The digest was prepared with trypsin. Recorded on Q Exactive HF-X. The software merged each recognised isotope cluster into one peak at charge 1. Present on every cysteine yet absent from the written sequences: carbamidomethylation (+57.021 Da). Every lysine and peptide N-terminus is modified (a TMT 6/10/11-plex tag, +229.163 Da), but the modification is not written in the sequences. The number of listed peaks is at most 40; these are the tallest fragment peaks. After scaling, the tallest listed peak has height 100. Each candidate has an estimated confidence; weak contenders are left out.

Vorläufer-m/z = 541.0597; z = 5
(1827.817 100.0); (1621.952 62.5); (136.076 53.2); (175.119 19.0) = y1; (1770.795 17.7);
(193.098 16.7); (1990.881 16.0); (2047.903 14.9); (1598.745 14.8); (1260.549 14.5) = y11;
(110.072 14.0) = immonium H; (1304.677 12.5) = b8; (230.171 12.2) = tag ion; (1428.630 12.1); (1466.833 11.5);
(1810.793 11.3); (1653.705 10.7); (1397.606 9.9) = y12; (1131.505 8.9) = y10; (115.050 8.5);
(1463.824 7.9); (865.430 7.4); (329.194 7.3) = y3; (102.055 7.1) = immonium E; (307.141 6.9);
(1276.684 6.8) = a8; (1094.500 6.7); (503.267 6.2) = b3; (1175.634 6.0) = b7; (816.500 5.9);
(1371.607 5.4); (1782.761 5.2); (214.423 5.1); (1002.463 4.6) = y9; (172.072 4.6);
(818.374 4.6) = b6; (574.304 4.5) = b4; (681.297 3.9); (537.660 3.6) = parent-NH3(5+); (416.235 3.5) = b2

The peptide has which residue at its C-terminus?
R, that is, arginine.

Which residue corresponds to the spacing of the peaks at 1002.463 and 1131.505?
Gap 129.042: glutamate (E), residue mass 129.043.

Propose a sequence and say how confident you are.
GESAEDKEHEEGRDSEEGPR
Posterior probability: 99%

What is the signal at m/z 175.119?
Ion: y1. m/z: 175.119. Corresponds to the last residue (R), charge 1+.

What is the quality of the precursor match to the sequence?
From the calculated m/z, 541.0599, an error of -0.3 ppm follows.